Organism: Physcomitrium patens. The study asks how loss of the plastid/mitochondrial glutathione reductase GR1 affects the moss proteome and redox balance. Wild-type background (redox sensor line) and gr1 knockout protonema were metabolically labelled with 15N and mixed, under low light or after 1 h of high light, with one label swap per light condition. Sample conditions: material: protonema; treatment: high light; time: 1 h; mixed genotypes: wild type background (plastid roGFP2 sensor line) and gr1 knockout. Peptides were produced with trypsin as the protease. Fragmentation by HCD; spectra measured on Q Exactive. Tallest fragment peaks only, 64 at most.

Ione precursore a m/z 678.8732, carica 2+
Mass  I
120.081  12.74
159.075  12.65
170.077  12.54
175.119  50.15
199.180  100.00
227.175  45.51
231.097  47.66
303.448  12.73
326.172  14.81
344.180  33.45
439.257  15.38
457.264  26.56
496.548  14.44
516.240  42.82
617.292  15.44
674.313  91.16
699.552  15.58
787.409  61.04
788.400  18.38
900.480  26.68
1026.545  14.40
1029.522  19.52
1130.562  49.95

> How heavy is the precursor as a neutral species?
By the relation M = (m/z − 1.00728) × 2, M is 1355.732 Da.

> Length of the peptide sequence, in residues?
The peptide is 12 residues long.

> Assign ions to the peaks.
159.075 GT internal, 175.119 y1, 199.180 a2, 227.175 b2, 231.097 TE internal, 326.172 ITE-H2O internal, 344.180 ITE internal, 439.257 b4-H2O, 457.264 b4, 516.240 y4, 617.292 y5, 674.313 y6, 787.409 y7, 900.480 y8, 1029.522 y9, 1130.562 y10

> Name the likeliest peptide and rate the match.
  LITELIGTPEDR (firm)